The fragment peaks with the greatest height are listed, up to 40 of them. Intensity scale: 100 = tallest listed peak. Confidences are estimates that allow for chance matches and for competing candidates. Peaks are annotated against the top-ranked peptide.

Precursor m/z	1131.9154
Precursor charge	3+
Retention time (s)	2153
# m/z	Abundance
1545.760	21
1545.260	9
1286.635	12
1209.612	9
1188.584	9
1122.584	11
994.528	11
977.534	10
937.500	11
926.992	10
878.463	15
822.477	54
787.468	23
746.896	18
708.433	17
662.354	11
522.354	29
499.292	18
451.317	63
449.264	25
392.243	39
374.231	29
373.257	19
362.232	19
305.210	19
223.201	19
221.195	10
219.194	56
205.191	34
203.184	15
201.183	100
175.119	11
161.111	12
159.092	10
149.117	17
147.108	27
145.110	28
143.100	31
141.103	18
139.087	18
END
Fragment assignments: 451.317 = y1+ +K[+304.2054] | 522.354 = y2+ +A | 708.433 = y3+ +W | 822.477 = y4+ +N | 937.500 = y5+ +N[+0.9840] | 994.528 = y6+ +G | 1122.584 = y8+ +GA | 1209.612 = y9+ +S | 392.243 = b1+ +[+304.2054]-S | 449.264 = b2+ +G | 878.463 = b6+ | 977.534 = b7+ +V | 746.896 = b11++ | 926.992 = b14++ +NFV | 1286.635 = b22++ | 159.092 = W immonium | 305.210 = whole tag
Call: [+304.2054]-SGPFGQVFRPDNFVFGQSGAGN[+0.9840]NWAK[+304.2054] (confident, 98%)
Share of listed intensity explained: 40%

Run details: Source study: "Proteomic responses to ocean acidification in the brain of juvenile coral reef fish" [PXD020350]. The analysed material came from Acanthochromis polyacanthus. Recorded for this sample: material: whole brain; time: juvenile, 5 weeks old; extract: protein, tryptic peptides, SCX fractionated; mixed channels: control and elevated CO2 (short-term, long-term, inter-generational) for sensitive and tolerant parental phenotypes. Digested with trypsin. Instrument: Q Exactive HF.